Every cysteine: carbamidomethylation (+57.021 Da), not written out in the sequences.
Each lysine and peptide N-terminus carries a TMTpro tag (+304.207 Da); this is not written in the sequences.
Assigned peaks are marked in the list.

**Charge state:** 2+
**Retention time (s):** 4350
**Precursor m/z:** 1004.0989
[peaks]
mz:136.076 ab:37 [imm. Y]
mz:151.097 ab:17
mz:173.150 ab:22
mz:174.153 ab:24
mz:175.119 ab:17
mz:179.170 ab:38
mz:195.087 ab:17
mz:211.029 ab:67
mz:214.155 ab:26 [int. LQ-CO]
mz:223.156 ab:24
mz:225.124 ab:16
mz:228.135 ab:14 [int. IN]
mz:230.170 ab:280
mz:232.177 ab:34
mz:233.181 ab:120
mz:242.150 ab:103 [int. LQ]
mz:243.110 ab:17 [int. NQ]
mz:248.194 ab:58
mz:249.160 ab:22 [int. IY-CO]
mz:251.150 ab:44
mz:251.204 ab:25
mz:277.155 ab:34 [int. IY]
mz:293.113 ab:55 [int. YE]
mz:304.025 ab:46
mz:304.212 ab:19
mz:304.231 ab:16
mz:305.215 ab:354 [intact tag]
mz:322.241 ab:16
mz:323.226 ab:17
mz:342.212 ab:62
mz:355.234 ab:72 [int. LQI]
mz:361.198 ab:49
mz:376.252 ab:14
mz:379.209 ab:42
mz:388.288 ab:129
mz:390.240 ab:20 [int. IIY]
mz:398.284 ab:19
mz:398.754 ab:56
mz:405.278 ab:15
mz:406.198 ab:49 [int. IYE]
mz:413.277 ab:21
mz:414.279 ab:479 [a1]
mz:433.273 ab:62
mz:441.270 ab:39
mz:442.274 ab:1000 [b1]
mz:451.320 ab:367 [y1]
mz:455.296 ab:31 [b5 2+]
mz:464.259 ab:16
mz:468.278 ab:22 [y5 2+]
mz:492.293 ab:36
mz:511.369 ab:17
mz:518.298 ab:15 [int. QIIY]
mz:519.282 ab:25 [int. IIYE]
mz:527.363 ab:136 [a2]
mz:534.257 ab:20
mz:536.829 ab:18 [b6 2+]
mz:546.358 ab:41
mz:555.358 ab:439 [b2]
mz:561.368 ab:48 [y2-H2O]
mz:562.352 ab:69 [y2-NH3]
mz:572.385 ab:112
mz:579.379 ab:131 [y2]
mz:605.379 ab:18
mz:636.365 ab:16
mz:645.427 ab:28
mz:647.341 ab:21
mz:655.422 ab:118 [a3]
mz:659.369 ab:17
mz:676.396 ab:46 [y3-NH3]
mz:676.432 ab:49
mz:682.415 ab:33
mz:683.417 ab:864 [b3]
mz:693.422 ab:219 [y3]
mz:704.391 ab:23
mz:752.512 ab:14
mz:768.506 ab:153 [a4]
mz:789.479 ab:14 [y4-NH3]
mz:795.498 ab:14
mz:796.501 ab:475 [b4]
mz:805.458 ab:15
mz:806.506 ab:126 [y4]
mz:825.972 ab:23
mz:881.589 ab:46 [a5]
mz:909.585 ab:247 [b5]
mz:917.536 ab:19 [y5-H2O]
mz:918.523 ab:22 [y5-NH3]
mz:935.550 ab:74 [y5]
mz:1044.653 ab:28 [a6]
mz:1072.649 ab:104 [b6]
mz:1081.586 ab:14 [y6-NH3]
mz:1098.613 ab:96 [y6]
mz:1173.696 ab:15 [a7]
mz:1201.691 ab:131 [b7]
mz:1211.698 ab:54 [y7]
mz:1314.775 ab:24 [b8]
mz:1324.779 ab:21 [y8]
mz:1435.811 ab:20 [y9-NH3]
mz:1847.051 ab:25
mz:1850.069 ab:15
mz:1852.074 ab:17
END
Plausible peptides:
1. HLQIIYEINQK | confident, 99%
Chemical formula: C80[13C]14H153N19[15N]4O24
Monoisotopic mass: 2006.1810 Da
Matched intensity: 77%
Bonds covered: 10 of 10
Taxon: Rattus norvegicus
Observed mass: 2006.183 Da

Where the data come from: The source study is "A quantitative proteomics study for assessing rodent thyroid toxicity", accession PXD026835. The sample originates from Rattus norvegicus. Male Wistar rats were fed the direct thyroid toxicant propylthiouracil or the indirect toxicant phenytoin at two doses for 2 or 4 weeks, or 4 weeks plus 2 weeks recovery, with vehicle-diet controls, to study thyroid toxicity by multi-omics. Liver and thyroid proteomes were measured in TMTpro 16-plex mixes, each combining treatment groups, controls and a pooled reference. The runs here are the two fractions of one liver TMT mix. Sample conditions: strain: Wistar (RjHan:WI), male; material: liver; fraction: 1. Protease used: trypsin. Instrument used: Q Exactive HF. Fragmentation used: HCD.